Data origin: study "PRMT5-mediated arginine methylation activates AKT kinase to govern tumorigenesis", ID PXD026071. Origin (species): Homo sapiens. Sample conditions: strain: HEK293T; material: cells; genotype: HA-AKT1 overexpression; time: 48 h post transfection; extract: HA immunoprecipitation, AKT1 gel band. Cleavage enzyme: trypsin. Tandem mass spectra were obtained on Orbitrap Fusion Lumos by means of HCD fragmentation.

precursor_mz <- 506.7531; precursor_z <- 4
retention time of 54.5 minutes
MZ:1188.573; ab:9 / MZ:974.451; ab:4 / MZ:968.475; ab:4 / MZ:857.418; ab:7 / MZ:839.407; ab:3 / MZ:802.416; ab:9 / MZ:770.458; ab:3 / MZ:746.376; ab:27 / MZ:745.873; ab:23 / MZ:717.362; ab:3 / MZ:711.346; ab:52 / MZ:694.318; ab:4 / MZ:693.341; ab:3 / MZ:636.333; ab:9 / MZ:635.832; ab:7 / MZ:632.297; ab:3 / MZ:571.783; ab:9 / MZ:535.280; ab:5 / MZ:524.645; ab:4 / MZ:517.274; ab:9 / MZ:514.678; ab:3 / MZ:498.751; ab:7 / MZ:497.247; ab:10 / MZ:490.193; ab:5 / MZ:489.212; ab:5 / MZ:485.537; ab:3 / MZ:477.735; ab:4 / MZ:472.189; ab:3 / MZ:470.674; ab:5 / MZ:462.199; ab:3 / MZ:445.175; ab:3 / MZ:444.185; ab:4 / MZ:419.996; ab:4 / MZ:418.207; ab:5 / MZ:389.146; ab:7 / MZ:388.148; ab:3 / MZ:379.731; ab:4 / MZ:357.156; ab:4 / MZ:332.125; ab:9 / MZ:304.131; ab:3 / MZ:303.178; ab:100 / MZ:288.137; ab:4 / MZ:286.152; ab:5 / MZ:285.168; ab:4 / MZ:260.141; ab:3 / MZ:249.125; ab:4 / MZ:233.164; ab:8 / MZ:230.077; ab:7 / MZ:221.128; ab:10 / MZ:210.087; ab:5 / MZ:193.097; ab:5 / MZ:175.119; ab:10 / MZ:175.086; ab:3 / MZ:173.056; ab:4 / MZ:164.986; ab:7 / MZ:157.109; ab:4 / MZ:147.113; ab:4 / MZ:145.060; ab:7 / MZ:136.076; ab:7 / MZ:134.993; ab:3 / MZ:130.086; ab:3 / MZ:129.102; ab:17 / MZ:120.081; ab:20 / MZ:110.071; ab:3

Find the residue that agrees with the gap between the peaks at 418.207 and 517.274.
The gap amounts to 99.067; the matching residue is valine (V) at residue mass 99.068.

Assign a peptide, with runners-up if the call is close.
DGTFIGYKERPQDVDQR [99%]

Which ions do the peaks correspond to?
120.081 imm(F)
136.076 imm(Y)
145.060 a2
157.109 y1-H2O
173.056 b2
175.119 y1
221.128 internal TF-CO
249.125 internal TF
285.168 y2-H2O
286.152 y2-NH3
303.178 y2
418.207 y3
497.247 internal RPQD
498.751 y8-NH3²⁺
517.274 y4
535.280 y13³⁺
571.783 y9²⁺
632.297 y5
635.832 y10²⁺
636.333 y10²⁺ isotope
717.362 y11²⁺
745.873 y12²⁺
746.376 y12²⁺ isotope
802.416 y13²⁺
839.407 y7-H2O
857.418 y7

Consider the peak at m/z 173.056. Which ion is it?
The signal at m/z 173.056 is annotated b2: the first 2 residues (DG), charge 1+.

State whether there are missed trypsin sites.
Yes, 1; the enzyme did not cut after K8.